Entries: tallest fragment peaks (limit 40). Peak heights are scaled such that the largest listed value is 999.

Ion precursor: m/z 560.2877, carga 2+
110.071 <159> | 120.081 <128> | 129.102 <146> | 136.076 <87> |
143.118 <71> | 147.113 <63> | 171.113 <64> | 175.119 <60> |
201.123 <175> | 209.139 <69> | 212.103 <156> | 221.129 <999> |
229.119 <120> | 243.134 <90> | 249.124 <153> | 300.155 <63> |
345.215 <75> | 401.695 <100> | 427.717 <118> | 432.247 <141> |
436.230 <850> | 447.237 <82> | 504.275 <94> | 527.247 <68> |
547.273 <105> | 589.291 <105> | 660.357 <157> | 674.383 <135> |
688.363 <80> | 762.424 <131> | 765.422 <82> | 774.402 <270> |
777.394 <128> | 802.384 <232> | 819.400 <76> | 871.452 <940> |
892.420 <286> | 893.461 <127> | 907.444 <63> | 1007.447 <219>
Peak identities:
mz,ion
221.129,a2+
871.452,y8+
436.230,y8++
774.402,y7+
201.123,int(ID-CO)
660.357,y6+
212.103,int(PN)
249.124,b2+
129.102,y1-H2O+
432.247,y4+
120.081,immonium F
229.119,int(ID)
427.717,y8-NH3++
547.273,y5+
345.215,y3+
527.247,int(PNIDS)
147.113,y1+
Suggested sequence: TFPNIDSPTK (99%)
Modifications: none; Elemental formula: C50H78N12O17; Calculated monoisotopic mass: 1118.5608 Da; Error: +0.1 ppm; Share of listed intensity explained: 64%; Bonds covered: 7 of 9; From protein: Heme oxygenase 1 (Hmox1, P14901); Specificity: one end was not made by the enzyme

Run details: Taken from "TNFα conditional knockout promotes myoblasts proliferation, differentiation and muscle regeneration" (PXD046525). Taxon: Mus musculus. Sample conditions: material: primary myoblasts; genotype: floxed control (Tnf flox); time: 2 days differentiation; extract: cytoplasmic protein fraction. The proteins were cleaved with trypsin. Spectra from Orbitrap Exploris 480, fragmentation method HCD.